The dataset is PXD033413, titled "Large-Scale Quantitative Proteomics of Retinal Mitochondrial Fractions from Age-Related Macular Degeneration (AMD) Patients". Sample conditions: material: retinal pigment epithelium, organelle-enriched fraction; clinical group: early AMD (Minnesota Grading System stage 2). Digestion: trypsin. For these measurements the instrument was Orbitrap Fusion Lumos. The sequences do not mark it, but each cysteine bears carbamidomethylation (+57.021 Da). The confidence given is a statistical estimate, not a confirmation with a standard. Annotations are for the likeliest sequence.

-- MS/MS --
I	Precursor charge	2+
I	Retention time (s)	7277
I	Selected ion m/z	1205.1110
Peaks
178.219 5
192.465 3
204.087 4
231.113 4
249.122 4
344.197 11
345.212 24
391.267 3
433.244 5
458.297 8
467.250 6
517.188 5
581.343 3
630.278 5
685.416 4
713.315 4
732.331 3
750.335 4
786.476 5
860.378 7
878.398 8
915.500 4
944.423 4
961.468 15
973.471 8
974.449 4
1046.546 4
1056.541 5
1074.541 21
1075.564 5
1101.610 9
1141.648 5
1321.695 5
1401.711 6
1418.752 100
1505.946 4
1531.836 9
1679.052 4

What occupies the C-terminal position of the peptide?
That is lysine (K).

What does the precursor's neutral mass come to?
Evaluating 2 × (m/z − 1.00728) gives 2408.207 Da.

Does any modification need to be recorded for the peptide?
No, none to report.

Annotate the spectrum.
345.212,y(3) +PTK
458.297,y(4) +L
685.416,y(6) +NI
786.476,y(7) +T
915.500,y(8) +E
1101.610,y(10) +SV
1321.695,y(12) +GY
1418.752,y(13) +P
1531.836,y(14) +L
249.122,b(2) +FT
433.244,b(4) +IA
750.335,b(7) +DSD
878.398,b(8) +Q
1401.711,y(13)-NH3
231.113,b(2)-H2O
344.197,b(3)-H2O
732.331,b(7)-H2O
860.378,b(8)-H2O
973.471,b(9)-H2O
974.449,b(9)-NH3

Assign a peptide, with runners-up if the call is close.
{"FTIADSDQLPGYSVETNILPTK": 0.99}

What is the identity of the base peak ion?
Identity of m/z 1418.752: y(13) - the last 13 residues (PGYSVETNILPTK), charge 1+.

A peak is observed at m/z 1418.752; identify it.
Identity of m/z 1418.752: y(13) - the last 13 residues (PGYSVETNILPTK), charge 1+.

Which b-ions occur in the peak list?
b2, b4, b7 and b8.